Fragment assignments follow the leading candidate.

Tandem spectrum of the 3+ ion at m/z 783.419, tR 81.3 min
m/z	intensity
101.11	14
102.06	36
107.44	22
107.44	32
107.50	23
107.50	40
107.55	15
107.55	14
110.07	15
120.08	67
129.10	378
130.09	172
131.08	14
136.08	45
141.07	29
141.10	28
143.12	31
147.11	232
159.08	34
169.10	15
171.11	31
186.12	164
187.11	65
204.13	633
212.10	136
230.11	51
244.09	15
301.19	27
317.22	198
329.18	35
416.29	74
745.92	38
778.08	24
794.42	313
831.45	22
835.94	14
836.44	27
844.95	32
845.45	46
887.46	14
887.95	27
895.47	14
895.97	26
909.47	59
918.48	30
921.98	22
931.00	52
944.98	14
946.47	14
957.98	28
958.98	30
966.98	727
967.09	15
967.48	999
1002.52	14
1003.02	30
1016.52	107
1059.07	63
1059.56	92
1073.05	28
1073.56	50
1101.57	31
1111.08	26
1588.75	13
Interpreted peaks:
147.11 → y(1)+ +K
204.13 → y(2)+ +G
317.22 → y(3)+ +L
416.29 → y(4)+ +V
159.08 → b(2)+ +GT
230.11 → b(3)+ +A
329.18 → b(4)+ +V
794.42 → b(15)++
844.95 → b(16)++ +T
909.47 → b(17)++ +E
966.98 → b(18)++ +D
1016.52 → b(19)++ +V
1073.05 → b(20)++ +L
1101.57 → b(21)++ +G
129.10 → y(1)-H2O+
130.09 → y(1)-NH3+
186.12 → y(2)-H2O+
187.11 → y(2)-NH3+
141.07 → b(2)-H2O+
212.10 → b(3)-H2O+
835.94 → b(16)-H2O++
957.98 → b(18)-H2O++
131.08 → a(2)+
301.19 → a(4)+
143.12 → internal AV-CO
171.11 → internal AV
101.11 → immonium K
102.06 → immonium E
120.08 → immonium F
836.44 → b(16)-H2O++ isotope
845.45 → b(16)++ isotope
967.48 → b(18)++ isotope
1073.56 → b(20)++ isotope
Plausible peptides: {"GTAVAIC[+57.0215]RRLGIFGDTEDVLGK": "99%"}
PTMs: carbamidomethylation on C7; Intensity explained: 85%; Protein match: Sarcoplasmic/endoplasmic reticulum calcium ATPase 3 (Atp2a3, Q64518); Position in protein: 630-651; Species: Mus musculus; Observed mass: 2347.235 Da

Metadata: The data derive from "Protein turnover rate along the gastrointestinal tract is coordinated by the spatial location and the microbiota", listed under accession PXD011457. The sample derives from Mus musculus. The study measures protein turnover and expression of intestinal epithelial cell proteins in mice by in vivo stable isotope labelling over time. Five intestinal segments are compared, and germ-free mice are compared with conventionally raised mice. Recorded for this sample: fraction: SAX fraction pH 3. The digesting enzyme was trypsin. Tandem mass spectra were obtained by HCD.